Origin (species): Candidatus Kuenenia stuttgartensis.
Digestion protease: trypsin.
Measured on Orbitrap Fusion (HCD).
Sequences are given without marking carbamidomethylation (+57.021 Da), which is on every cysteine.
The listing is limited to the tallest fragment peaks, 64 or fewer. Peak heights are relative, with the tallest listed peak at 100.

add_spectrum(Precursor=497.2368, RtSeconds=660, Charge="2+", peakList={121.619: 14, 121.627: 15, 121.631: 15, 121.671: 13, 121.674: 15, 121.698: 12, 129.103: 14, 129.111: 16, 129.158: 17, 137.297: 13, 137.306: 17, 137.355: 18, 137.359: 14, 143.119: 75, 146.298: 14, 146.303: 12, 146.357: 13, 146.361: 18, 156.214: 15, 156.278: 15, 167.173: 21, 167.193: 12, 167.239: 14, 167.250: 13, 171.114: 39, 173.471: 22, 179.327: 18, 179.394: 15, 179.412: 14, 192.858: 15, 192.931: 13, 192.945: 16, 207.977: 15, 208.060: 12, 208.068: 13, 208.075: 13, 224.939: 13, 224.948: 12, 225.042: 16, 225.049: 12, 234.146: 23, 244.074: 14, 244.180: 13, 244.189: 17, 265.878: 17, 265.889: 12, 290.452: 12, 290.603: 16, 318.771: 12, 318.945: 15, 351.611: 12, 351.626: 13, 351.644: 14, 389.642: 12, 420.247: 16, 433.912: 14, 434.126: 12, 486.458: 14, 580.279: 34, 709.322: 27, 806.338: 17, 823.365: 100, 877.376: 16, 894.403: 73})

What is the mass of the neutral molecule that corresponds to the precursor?
Using (m/z − 1.00728) × 2, the mass is 992.459 Da.

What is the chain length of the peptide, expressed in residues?
Residues: 9.

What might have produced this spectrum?
* VANECSVSK (prob. 99%)

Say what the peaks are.
y2+ 234.146, y4+ 420.247, y5+ 580.279, y6+ 709.322, y7+ 823.365, y8+ 894.403, b2+ 171.114, y1-H2O+ 129.103, y7-NH3+ 806.338, y8-NH3+ 877.376, a2+ 143.119

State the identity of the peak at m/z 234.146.
That's y2+ at m/z 234.146, in other words the last 2 residues (SK), charge 1+.

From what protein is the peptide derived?
DNA-binding protein HU-alpha (hup, Q1Q4Q2, Kuenenia stuttgartiensis), residues 10 to 18.